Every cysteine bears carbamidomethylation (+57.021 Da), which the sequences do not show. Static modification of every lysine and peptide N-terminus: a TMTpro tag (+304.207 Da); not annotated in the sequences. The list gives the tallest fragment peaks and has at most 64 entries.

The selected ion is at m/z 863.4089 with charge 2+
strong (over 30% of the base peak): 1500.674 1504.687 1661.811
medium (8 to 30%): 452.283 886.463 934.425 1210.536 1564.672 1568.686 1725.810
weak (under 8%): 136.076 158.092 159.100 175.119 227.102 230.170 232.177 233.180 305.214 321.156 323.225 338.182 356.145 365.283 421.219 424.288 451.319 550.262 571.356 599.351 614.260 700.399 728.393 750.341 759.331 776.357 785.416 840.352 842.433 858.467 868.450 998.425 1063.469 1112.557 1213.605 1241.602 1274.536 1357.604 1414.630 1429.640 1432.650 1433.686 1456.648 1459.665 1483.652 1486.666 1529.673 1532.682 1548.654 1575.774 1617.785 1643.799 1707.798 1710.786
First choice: FFEGTPEEM[Oxidation]YR (0.99)
Modified residues: oxidation on M9
Precursor error: -0.5 ppm
Explained intensity: 35%
Backbone bonds with an ion: 9 of 10
Protein's organism: Python bivittatus
Order not fixed by the main ion series: P6-E7
Peak identities:
m/z 136.08: immonium Y
m/z 158.09: y1-NH3
m/z 175.12: y1
m/z 305.21: intact tag
m/z 321.16: y2-NH3
m/z 338.18: y2
m/z 421.22: y3-CH4SO
m/z 424.29: a1
m/z 452.28: b1
m/z 550.26: y4-CH4SO
m/z 571.36: a2
m/z 599.35: b2
m/z 614.26: y4
m/z 700.40: a3
m/z 728.39: b3
m/z 776.36: y6-CH4SO
m/z 785.42: b4
m/z 840.35: y6
m/z 858.47: a5
m/z 868.45: b5-H2O
m/z 886.46: b5
m/z 934.43: y8-CH4SO
m/z 998.43: y8
m/z 1063.47: y9-CH4SO
m/z 1112.56: b7
m/z 1210.54: y10-CH4SO
m/z 1213.61: a8
m/z 1241.60: b8
m/z 1274.54: y10
m/z 1725.81: parent

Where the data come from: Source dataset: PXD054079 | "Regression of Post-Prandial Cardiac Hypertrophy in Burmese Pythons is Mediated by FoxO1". Organism: Python bivittatus. Digestion: trypsin. Instrument for these spectra: Q Exactive HF-X. Peaks come from MaxQuant's processed lists, in which most multiply charged fragments are given as 1+.